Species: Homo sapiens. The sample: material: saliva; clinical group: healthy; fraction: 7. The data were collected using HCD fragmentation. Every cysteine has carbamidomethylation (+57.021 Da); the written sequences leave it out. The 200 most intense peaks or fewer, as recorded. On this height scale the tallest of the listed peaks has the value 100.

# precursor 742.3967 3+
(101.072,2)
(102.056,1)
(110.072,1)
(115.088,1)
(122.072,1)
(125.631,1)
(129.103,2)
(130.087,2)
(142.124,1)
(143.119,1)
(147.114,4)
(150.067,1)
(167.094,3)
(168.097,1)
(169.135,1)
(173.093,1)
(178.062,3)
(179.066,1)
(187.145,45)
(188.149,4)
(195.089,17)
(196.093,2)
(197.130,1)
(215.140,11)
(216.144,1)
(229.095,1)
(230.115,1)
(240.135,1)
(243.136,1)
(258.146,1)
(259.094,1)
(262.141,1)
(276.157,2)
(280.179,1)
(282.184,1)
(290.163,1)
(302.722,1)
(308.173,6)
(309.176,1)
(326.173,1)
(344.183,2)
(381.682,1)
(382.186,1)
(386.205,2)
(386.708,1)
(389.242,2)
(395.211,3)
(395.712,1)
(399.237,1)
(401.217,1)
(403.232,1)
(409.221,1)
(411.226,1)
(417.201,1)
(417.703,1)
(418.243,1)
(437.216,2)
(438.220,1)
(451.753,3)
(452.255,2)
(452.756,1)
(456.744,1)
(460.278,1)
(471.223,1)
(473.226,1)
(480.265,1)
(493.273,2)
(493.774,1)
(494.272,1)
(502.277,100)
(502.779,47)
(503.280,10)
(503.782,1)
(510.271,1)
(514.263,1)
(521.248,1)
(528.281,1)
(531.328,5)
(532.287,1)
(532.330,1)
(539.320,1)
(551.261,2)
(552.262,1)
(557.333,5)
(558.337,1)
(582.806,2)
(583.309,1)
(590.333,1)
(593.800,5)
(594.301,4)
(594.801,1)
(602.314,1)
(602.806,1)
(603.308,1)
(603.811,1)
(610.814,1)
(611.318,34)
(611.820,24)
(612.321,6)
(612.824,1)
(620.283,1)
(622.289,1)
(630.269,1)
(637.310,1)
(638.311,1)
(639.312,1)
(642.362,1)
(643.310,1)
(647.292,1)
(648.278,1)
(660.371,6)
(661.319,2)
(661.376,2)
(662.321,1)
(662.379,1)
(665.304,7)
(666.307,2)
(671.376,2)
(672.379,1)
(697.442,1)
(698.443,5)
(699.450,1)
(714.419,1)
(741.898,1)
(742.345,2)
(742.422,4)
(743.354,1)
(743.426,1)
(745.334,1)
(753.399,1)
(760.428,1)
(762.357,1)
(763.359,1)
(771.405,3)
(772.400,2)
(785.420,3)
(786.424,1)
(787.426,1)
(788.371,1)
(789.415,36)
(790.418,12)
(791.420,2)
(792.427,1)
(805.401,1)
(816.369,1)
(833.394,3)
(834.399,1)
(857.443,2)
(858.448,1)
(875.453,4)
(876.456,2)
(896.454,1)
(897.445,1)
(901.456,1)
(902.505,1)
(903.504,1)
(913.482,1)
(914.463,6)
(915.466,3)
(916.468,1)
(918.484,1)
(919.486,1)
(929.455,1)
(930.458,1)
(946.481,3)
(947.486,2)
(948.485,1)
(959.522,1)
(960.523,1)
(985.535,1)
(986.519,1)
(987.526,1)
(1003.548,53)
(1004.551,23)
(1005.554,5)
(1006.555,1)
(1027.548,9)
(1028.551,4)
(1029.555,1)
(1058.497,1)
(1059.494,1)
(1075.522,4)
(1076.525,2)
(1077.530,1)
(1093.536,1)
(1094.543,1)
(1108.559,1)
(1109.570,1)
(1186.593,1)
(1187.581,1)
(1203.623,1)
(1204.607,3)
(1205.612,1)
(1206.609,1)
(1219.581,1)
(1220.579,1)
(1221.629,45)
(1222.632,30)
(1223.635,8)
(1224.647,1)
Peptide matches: {"TMM(+15.99)RKAIRGHLENNPALEK": "low", "TM(+15.99)MRKAIRGHLENNPALEK": "low"}
The site of the modification is ambiguous.
Precursor neutral mass: 2224.168 Da
Fragment assignments for the leading candidate:
immonium E: 102.056
immonium H: 110.072
y1-H2O: 129.103
y1-NH3: 130.087
y1: 147.114
y2-H2O: 258.146
y2: 276.157
int PAL: 282.184
int GHL: 308.173
int GHL 13C: 309.176
y3: 389.242
int PALE: 411.226
int GHLE: 437.216
int GHLE 13C: 438.220
y4: 460.278
int LENN: 471.223
int M(+15.99)RKA: 503.280
y5-H2O: 539.320
y5: 557.333
y5 13C: 558.337
y10²⁺: 582.806
y10²⁺ 13C: 583.309
y11-H2O²⁺: 602.314
y11-NH3²⁺: 602.806
y11-NH3²⁺ 13C: 603.308
y11-NH3²⁺ 13C2: 603.811
y11²⁺: 611.318
y11²⁺ 13C: 611.820
y11²⁺ 13C2: 612.321
y11²⁺ 13C3: 612.824
y6: 671.376
y6 13C: 672.379
y7: 785.420
y7 13C: 786.424
y7 13C2: 787.426
y8-H2O: 896.454
y8-NH3: 897.445
y8: 914.463
y8 13C: 915.466
y8 13C2: 916.468
y9: 1027.548
y9 13C: 1028.551
y9 13C2: 1029.555
y11-H2O: 1203.623
y11-NH3: 1204.607
y11-NH3 13C: 1205.612
y11-NH3 13C2: 1206.609
y11: 1221.629
y11 13C: 1222.632
y11 13C2: 1223.635
y11 13C3: 1224.647